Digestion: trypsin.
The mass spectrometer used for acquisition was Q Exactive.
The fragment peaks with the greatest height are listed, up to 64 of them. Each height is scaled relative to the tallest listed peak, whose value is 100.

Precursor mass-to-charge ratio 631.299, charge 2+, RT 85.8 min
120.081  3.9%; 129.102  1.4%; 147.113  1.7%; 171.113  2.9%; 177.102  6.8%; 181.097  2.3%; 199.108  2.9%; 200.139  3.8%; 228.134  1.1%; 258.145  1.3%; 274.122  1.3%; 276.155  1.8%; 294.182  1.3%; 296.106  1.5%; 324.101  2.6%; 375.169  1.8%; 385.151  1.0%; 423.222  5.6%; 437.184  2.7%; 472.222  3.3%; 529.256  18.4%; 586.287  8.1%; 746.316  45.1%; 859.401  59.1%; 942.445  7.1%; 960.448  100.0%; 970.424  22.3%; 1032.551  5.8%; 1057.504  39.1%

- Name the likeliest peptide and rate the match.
    GFPTIC[Carbamidomethyl]YFEK	0.99

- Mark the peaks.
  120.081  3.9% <F immonium>; 129.102  1.4% <y1-18>; 147.113  1.7% <y1>; 171.113  2.9% <internal PT-28>; 177.102  6.8% <a2>; 181.097  2.3% <internal PT-18>; 199.108  2.9% <internal PT>; 200.139  3.8% <?>; 228.134  1.1% <?>; 258.145  1.3% <y2-18>; 274.122  1.3% <internal IC[Carbamidomethyl]>; 276.155  1.8% <y2>; 294.182  1.3% <?>; 296.106  1.5% <internal C[Carbamidomethyl]Y-28>; 324.101  2.6% <internal C[Carbamidomethyl]Y>; 375.169  1.8% <internal TIC[Carbamidomethyl]>; 385.151  1.0% <?>; 423.222  5.6% <y3>; 437.184  2.7% <internal IC[Carbamidomethyl]Y>; 472.222  3.3% <internal PTIC[Carbamidomethyl]>; 529.256  18.4% <y8^2>; 586.287  8.1% <y4>; 746.316  45.1% <y5>; 859.401  59.1% <y6>; 942.445  7.1% <y7-18>; 960.448  100.0% <y7>; 970.424  22.3% <?>; 1032.551  5.8% <?>; 1057.504  39.1% <y8>